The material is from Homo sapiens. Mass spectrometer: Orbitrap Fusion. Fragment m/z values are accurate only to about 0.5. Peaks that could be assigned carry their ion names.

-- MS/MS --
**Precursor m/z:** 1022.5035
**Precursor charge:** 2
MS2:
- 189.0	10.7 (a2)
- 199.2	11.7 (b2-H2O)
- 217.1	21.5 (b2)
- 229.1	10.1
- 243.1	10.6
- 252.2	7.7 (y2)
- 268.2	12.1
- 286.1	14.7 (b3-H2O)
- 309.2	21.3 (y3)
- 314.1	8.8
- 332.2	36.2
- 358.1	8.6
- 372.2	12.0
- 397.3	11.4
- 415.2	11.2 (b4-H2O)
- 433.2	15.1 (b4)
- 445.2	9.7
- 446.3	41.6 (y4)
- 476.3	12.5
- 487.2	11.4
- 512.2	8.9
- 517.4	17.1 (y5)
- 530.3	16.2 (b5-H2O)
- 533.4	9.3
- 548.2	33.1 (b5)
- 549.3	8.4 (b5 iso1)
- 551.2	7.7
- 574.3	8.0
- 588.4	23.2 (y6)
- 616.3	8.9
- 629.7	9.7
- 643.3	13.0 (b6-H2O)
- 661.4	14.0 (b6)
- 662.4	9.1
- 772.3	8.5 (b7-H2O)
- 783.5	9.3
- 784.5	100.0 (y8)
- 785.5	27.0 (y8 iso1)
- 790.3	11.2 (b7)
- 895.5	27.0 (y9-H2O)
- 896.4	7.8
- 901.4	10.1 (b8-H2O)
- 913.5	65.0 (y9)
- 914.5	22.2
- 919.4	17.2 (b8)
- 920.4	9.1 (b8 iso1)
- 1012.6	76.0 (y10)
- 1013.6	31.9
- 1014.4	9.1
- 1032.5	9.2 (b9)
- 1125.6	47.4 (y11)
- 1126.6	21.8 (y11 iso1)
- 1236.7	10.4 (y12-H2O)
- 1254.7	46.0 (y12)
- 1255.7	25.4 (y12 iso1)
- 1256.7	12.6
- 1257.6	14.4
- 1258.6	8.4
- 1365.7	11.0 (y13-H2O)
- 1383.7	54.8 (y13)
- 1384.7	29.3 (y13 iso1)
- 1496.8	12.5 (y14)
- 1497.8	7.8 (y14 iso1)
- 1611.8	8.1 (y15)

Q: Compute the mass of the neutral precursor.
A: Result 2042.992 Da; calc: (m/z − 1.00728) × 2.

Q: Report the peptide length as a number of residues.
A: 19 residues long.

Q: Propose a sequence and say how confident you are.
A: {"DTSEDIEELVEPVAAHGPK(+8)": "99%"}